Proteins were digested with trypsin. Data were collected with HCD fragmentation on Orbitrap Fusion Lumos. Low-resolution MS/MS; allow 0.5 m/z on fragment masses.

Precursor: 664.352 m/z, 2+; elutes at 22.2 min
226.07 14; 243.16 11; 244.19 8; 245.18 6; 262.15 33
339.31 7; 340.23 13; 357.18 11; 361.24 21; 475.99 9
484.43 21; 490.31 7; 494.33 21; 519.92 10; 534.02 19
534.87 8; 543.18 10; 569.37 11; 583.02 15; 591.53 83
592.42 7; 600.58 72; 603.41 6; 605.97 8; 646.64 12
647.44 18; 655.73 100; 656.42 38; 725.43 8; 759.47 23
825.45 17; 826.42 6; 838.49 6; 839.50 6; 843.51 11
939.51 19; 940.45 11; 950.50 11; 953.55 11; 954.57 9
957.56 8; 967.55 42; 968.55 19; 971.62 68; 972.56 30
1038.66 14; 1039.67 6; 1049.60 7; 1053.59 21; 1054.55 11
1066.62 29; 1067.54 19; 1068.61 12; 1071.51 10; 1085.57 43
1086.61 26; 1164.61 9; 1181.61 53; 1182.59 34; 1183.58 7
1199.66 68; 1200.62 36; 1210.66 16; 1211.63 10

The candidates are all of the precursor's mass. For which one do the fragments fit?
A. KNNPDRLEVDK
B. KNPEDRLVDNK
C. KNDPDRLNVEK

A: KNNPDRLEVDK. Matches (b and y ions) = 21 for A, 11 for B and 9 for C.

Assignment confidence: near certain, 99%
Identified fragments:
  655.73 p-H2O++
  591.53 b(10)++ or y(10)-H2O++
  600.58 y(10)++
  1199.66 y(10)
  971.62 y(8)
  1181.61 b(10)
  1085.57 y(9)
  967.55 b(8)
  1200.62 y(10) M+1
  1182.59 b(10) M+1
  262.15 y(2)
  972.56 y(8) M+1
  1066.62 b(9)
  1086.61 y(9) M+1
  759.47 y(6)
  361.24 y(3)
  484.43 b(8)++
  534.02 b(9)++
  939.51 a(8)
  968.55 b(8) M+1
  226.07 b(2)-NH3
  340.23 b(3)-NH3
  569.37 b(5)
  243.16 b(2)
  950.50 b(8)-NH3
  953.55 y(8)-H2O
  357.18 b(3)
  1164.61 b(10)-NH3
  725.43 b(6)
  490.31 y(4)
  1049.60 b(9)-NH3
  339.31 b(3)-H2O
  603.41 y(5)
  838.49 b(7)